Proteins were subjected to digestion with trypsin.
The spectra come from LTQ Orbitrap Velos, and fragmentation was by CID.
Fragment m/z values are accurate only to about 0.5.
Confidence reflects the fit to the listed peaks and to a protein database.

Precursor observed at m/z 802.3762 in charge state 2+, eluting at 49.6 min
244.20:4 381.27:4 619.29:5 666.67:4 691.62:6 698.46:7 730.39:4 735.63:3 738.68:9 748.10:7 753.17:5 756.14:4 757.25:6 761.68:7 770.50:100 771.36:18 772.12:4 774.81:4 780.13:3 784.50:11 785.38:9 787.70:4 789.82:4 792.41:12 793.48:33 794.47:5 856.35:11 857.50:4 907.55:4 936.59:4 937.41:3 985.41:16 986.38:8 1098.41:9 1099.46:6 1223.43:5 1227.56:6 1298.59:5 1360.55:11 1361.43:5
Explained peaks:
244.20 y2
381.27 y3
698.46 y6
856.35 y8
985.41 y9
1098.41 y10
1227.56 y11
1298.59 y12
619.29 b6
1223.43 b12
1360.55 b13
730.39 b7-H2O
793.48 precursor-H2O^2
857.50 y8 iso1
986.38 y9 iso1
1099.46 y10 iso1
1361.43 b13 iso1
Candidates, best first:
- M[Oxidation]GTAEIESAM[Oxidation]VAHPK: 99%
Modifications: oxidation on M1 and oxidation on M10
Molecular formula: C66H110N18O24S2
Calculated mass: 1602.7382 Da
Mass error: -0.2 ppm
Share of listed intensity explained: 37%
Backbone bonds with an ion: 8 of 14
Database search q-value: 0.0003
Precursor neutral mass: 1602.738 Da